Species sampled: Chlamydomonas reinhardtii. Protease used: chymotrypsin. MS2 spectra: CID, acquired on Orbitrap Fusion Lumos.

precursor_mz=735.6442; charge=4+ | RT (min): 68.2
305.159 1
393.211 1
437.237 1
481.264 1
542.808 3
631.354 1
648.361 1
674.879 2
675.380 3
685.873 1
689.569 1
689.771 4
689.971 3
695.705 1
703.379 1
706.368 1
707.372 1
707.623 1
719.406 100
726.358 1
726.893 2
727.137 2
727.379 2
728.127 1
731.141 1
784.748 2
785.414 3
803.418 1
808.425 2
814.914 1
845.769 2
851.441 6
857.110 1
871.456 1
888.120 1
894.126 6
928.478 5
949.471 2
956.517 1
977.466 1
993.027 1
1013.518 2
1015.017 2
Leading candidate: EDRKNTIVKNLEEANQRAIEAEQKL, probability 0.90
Elemental formula: C123H211N39O44; Explained intensity: 19%; From protein: ATP synthase subunit b, chloroplastic (atpF, Q8HTL5); Species: Chlamydomonas reinhardtii; Order not fixed by the main ion series: D2-V8, A14-E20, K24-L25
Peak assignments: 542.808 b9(2+), 685.873 y12(2+), 703.379 y24(4+), 726.358 b6-H2O, 731.141 p-H2O(4+), 784.748 b20(3+), 785.414 b13(2+), 808.425 b21(3+), 814.914 y14(2+), 851.441 b22(3+), 871.456 y15(2+), 894.126 b23(3+), 928.478 y16(2+), 956.517 b8